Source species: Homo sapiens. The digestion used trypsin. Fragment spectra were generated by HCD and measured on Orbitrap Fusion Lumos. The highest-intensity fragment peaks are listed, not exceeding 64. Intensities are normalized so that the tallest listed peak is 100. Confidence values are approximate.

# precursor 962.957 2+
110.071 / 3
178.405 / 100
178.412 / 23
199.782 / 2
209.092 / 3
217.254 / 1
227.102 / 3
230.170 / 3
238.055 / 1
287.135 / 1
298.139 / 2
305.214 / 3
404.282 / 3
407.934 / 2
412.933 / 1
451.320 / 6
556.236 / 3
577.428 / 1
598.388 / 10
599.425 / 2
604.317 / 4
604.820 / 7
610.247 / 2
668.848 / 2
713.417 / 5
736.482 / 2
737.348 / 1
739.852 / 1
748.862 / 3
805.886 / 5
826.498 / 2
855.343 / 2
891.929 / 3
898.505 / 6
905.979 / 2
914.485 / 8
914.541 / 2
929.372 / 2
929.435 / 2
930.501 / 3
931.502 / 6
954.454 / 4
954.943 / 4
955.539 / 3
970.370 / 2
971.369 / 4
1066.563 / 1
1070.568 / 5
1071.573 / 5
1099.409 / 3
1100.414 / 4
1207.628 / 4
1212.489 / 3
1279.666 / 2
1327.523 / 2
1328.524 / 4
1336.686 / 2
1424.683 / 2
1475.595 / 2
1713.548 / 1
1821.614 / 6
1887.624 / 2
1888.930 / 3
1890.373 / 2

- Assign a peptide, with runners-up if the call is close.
  (ac)-TTANC(cam)GAHDELDFK(tmtpro)
Confidence: 99%

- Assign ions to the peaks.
  110.071: imm(H); 227.102: b_2-H2O; 287.135: internal-TAN; 298.139: b_3-H2O; 305.214: tag ion; 451.320: y_1; 598.388: y_2; 604.317: y_7++; 713.417: y_3; 739.852: y_10-NH3++; 826.498: y_4; 855.343: b_8; 955.539: y_5; 970.370: b_9; 1070.568: y_6; 1071.573: y_6 isotope; 1099.409: b_10; 1100.414: b_10 isotope; 1207.628: y_7; 1212.489: b_11; 1327.523: b_12